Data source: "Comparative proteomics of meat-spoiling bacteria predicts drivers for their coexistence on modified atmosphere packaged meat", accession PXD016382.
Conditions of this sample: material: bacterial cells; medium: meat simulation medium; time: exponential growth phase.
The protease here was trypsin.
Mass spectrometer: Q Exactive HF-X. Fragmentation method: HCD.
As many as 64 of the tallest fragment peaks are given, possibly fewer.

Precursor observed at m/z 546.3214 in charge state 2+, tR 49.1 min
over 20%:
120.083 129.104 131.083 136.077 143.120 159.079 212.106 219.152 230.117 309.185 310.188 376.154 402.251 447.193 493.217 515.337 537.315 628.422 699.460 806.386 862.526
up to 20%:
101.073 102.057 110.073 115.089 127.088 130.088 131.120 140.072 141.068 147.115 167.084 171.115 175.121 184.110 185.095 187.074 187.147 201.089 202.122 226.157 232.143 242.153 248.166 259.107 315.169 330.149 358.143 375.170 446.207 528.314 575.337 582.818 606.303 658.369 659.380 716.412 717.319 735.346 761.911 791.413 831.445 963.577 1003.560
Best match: QTYAIIGLGR
Confidence: 99%
Modified residues: none | Formula: C49H82N14O14 | Calculated monoisotopic mass: 1090.6135 Da | Mass error: +13.5 ppm | Matched intensity: 48% | Neutral mass: 1090.628 Da
Fragment assignments:
  175.121 y1
  232.143 y2
  402.251 y4
  515.337 y5
  628.422 y6
  699.460 y7
  862.526 y8
  963.577 y9
  230.117 b2
  212.106 b2-H2O
  375.170 b3-H2O
  376.154 b3-NH3
  446.207 b4-H2O
  447.193 b4-NH3
  101.073 a1
  202.122 a2
  537.315 precursor-H2O++
  143.120 int IG-CO
  171.115 int IG
  136.077 immonium Y